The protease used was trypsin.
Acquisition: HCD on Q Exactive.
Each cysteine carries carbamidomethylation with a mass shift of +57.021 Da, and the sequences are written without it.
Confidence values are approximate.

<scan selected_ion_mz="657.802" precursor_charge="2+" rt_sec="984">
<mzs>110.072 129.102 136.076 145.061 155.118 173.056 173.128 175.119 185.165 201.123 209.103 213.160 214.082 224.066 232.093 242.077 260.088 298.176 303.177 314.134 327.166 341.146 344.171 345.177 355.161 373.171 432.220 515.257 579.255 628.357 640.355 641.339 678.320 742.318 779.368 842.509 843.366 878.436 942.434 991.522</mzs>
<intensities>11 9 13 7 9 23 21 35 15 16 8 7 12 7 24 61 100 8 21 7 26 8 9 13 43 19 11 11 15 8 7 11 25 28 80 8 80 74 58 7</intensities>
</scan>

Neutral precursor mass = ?
1313.589 Da, where the mass equals 2 times (m/z − 1.00728).

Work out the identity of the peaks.
mz,ion
175.119,y1 +R
303.177,y3 +GA
432.220,y4 +E
579.255,y5 +M[Oxidation]
742.318,y6 +Y
843.366,y7 +T
942.434,y8 +V
173.056,b2 +DG
260.088,b3 +S
373.171,b4 +I
515.257,y5-CH4SO
678.320,y6-CH4SO
779.368,y7-CH4SO
878.436,y8-CH4SO
991.522,y9-CH4SO
242.077,b3-H2O
355.161,b4-H2O
145.061,a2
232.093,a3
345.177,a4
173.128,internal SI-CO
185.165,internal IV-CO
201.123,internal SI
213.160,internal IV
136.076,imm(Y)

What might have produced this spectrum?
DGSIVTYM[Oxidation]EGAR
Probability correct: 0.99